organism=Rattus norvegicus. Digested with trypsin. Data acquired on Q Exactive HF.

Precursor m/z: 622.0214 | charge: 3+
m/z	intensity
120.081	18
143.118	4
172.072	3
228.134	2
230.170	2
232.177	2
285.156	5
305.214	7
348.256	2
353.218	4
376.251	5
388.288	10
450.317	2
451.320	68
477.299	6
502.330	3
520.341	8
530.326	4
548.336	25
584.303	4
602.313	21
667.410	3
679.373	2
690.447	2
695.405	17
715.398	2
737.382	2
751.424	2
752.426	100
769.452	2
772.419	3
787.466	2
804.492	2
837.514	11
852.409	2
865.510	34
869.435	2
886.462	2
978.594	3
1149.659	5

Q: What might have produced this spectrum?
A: (tmtpro)-ATAFGILNGLC(triox)K(tmtpro) (very likely)

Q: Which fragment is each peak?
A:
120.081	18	Imm-F
143.118	4	none
172.072	3	int(NG)
228.134	2	int(LN)
230.170	2	none
232.177	2	none
285.156	5	int(LNG)
305.214	7	whole tag
348.256	2	a1
353.218	4	none
376.251	5	b1
388.288	10	none
450.317	2	none
451.320	68	y1
477.299	6	b2
502.330	3	none
520.341	8	a3
530.326	4	b3-H2O
548.336	25	b3
584.303	4	y2-H2O
602.313	21	y2
667.410	3	a4
679.373	2	none
690.447	2	none
695.405	17	b4
715.398	2	y3
737.382	2	none
751.424	2	none
752.426	100	b5
769.452	2	none
772.419	3	y4
787.466	2	none
804.492	2	none
837.514	11	a6
852.409	2	none
865.510	34	b6
869.435	2	y5-NH3
886.462	2	y5
978.594	3	b7
1149.659	5	b9

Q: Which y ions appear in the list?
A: y1, y2, y3, y4 and y5.

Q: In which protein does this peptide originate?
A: Synaptic vesicle glycoprotein 2B (Sv2b, Q63564), residues 624 to 635.

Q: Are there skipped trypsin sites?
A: Zero missed sites.